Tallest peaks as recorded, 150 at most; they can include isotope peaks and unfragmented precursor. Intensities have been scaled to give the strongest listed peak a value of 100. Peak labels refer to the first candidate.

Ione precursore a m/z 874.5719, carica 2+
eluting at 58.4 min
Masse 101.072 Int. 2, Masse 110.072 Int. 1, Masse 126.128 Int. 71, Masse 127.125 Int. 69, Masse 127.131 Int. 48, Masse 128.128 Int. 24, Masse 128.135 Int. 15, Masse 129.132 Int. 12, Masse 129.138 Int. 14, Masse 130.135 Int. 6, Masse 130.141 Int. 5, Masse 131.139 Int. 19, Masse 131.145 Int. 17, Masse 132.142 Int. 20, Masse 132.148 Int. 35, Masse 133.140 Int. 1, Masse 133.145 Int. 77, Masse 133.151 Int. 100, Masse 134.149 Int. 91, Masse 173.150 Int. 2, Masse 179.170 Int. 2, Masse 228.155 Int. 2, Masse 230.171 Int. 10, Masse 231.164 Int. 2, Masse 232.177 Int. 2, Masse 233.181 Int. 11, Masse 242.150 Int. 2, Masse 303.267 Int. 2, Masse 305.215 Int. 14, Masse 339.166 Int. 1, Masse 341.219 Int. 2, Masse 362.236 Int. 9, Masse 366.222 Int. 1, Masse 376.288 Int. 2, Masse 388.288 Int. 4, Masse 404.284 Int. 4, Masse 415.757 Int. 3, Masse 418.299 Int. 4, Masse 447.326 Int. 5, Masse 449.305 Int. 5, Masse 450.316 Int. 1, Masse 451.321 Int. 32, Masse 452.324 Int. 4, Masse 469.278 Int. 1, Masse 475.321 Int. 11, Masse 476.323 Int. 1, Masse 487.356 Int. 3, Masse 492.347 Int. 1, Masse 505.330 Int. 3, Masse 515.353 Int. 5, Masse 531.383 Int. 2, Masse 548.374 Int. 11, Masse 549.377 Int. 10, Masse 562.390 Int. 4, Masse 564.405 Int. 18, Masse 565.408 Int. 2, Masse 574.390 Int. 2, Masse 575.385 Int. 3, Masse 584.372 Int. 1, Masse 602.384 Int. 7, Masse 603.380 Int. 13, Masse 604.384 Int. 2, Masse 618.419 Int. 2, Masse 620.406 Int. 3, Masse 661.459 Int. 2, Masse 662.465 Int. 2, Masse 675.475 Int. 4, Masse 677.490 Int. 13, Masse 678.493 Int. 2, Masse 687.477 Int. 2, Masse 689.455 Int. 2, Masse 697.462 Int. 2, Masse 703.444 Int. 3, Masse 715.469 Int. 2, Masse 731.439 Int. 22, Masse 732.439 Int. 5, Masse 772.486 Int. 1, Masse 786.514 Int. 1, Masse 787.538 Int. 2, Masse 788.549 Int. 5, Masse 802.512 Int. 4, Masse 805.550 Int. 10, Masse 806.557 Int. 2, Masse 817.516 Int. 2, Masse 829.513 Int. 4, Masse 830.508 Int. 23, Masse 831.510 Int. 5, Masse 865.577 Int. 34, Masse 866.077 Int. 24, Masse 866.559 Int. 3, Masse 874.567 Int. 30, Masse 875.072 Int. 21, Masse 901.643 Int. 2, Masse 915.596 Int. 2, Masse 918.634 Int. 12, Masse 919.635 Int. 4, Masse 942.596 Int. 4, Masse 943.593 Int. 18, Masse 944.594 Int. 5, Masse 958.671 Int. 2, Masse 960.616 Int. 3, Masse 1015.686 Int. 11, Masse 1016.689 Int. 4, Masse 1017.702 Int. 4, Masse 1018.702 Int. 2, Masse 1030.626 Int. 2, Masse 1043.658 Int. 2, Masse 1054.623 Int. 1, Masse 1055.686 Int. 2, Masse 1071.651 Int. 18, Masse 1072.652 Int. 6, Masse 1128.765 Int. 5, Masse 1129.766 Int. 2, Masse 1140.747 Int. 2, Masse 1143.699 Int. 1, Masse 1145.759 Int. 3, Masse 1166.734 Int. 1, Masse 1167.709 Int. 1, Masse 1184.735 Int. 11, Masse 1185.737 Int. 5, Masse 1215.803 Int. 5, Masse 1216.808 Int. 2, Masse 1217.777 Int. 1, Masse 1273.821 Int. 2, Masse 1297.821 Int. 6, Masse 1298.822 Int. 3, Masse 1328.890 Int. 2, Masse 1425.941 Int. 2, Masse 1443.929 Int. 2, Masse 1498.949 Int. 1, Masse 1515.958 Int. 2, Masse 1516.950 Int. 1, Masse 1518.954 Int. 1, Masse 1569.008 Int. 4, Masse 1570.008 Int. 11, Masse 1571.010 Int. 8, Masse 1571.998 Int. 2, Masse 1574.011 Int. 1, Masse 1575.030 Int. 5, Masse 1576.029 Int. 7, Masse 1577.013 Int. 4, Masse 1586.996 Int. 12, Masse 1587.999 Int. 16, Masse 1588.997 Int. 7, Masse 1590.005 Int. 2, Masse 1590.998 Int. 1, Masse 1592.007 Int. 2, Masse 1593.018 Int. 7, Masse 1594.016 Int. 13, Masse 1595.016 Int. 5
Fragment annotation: 451.321 y1, 564.405 y2, 677.490 y3, 805.550 y4, 918.634 y5, 1017.702 y6, 1145.759 y7, 1273.821 y8, 362.236 b1, 475.321 b2, 603.380 b3, 731.439 b4, 830.508 b5, 943.593 b6, 1071.651 b7, 1184.735 b8, 1297.821 b9, 787.538 y4-H2O, 1054.623 b7-NH3, 1166.734 b8-H2O, 1167.709 b8-NH3, 447.326 a2, 575.385 a3, 703.444 a4, 802.512 a5, 915.596 a6, 1043.658 a7, 874.567 precursor^2, 242.150 LQ internal, 341.219 QVL internal, 469.278 LQQV internal, 101.072 Imm-Q, 305.215 tag ion, 126.128 reporter, 127.125 reporter, 127.131 reporter, 128.128 reporter, 128.135 reporter, 129.132 reporter, 129.138 reporter, 130.135 reporter, 130.141 reporter, 131.139 reporter, 131.145 reporter, 132.142 reporter, 132.148 reporter, 133.140 reporter, 133.145 reporter, 133.151 reporter, 134.149 reporter, 452.324 y1 M+1, 476.323 b2 M+1, 565.408 y2 M+1, 604.384 b3 M+1, 678.493 y3 M+1, 732.439 b4 M+1, 806.557 y4 M+1, 831.510 b5 M+1, 875.072 precursor^2 M+1, 919.635 y5 M+1, 944.594 b6 M+1, 1018.702 y6 M+1, 1072.652 b7 M+1, 1185.737 b8 M+1, 1298.822 b9 M+1
Peptide candidates:
  (+304.21)-GLQQVLQLLK(+304.21), probability 99%
Modifications: a TMTpro tag on the N-terminus and a TMTpro tag on K10; Chemical formula: C68[13C]14H144N16[15N]4O20; Calculated monoisotopic mass: 1747.1217 Da; Precursor mass error: +4.3 ppm; Explained intensity: 73%; Protein match: Transportin-2 (TNPO2, O14787); Protein positions: 9-18; Peptide ends: one end was not made by the enzyme

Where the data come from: The sample was sourced from Homo sapiens. Sample conditions: material: cells; health: childhood B cell precursor acute lymphoblastic leukemia; extract: soluble protein after heat treatment; fraction: 56. Digest: trypsin. These are HCD spectra acquired on Q Exactive HF.